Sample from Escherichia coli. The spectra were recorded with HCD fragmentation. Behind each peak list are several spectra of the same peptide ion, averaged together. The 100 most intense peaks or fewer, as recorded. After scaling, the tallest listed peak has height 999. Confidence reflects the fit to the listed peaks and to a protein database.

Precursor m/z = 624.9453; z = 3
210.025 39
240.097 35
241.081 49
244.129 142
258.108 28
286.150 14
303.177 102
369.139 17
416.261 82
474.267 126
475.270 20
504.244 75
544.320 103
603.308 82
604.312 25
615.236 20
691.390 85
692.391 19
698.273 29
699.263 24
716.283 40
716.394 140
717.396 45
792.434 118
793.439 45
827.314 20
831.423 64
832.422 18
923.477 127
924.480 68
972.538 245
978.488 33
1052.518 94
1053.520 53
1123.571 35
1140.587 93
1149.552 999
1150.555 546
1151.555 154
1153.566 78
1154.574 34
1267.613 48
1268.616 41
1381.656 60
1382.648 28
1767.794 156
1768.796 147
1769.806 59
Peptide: M[+15.9949]SEQNNTEMTFQIQR
Estimated confidence: 0.99
Formula: C75H121N23O29S2; From protein: Protein-export protein SecB (secB, P0AG86); Location: 1-15; Protein's organism: Escherichia coli; Order taken from the database: M1-Q4, Q14-R15
Ions assigned: 286.15 y_2-NH3; 303.18 y_2; 416.26 y_3; 544.32 y_4; 691.39 y_5; 692.39 y_5 13C; 792.43 y_6; 793.44 y_6 13C; 923.48 y_7; 924.48 y_7 13C; 1052.52 y_8; 1053.52 y_8 13C; 1153.57 y_9; 1154.57 y_9 13C; 1267.61 y_10; 1268.62 y_10 13C; 1381.66 y_11; 1382.65 y_11 13C